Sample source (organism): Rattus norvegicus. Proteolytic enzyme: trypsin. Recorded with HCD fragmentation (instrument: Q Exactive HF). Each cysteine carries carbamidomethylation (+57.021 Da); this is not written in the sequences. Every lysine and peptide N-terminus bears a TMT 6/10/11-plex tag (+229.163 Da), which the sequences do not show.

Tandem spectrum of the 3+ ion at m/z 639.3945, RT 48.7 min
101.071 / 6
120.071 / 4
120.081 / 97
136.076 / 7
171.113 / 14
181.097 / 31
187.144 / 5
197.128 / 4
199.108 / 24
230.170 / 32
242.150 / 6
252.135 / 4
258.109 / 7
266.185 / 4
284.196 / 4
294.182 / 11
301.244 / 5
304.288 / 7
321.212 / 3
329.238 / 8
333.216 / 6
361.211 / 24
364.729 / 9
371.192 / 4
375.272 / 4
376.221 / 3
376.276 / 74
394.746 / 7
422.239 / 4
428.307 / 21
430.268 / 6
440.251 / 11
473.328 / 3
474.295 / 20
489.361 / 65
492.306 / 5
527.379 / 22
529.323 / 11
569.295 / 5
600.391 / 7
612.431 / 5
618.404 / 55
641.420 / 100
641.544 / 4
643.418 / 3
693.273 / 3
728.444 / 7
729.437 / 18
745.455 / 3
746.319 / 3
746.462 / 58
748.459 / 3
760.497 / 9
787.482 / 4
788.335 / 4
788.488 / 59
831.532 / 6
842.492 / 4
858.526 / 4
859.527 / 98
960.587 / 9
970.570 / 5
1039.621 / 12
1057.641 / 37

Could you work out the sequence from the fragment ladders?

From precursor m/z 639.3945 and charge 3+, the neutral mass comes to 1915.162 Da.

y ladder as read from the C-terminus, with water plus a proton (19.018) as the base:
y1 376.276: +357.258 = K(+229.16)
y2 489.361: +113.085 = L/I
y3 618.404: +129.043 = E
y4 746.462: +128.058 = Q
y6 960.587: +214.125 = a gap, perhaps L/I + T
Difference between MH+ and the last y ion: 955.58 = an unresolved gap

b series, reading in from the N-terminus, initial value a proton (1.007):
b1 329.238: +328.231 = V with the terminal +229.16
b2 428.307: +99.069 = V
b3 527.379: +99.072 = V
b4 641.420: +114.041 = N
b5 788.488: +147.068 = F
b6 859.527: +71.039 = A
b8 1057.641: +198.114 = a gap, perhaps P + T

The complement of y 960.587 lies 97.06 from b 859.527: P
The complement of y 960.587 lies 101.05 from b 1057.641: T
The complement of y 746.462 lies 113.07 from b 1057.641: L/I

Match: VVVNFAPTIQEIK, calculated mass 1915.155 Da. These steps cannot tell L from I.

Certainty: 0.99
Fragment annotation:
ion	m/z
immonium Q	101.071
immonium F	120.081
int PT-CO	171.113
int PT-H2O	181.097
int PT	199.108
intact tag	230.170
int IQ	242.150
int QE	258.109
a1	301.244
b1	329.238
y4-H2O^2	364.729
int IQE	371.192
y1	376.276
b2	428.307
int PTIQ	440.251
y2	489.361
b3	527.379
y7^2	529.323
int PTIQE	569.295
y3-H2O	600.391
y3	618.404
b4	641.420
y4-H2O	728.444
y4-NH3	729.437
y4	746.462
a5	760.497
b5	788.488
a6	831.532
b6-NH3	842.492
b6	859.527
y6	960.587
b8-H2O	1039.621
b8	1057.641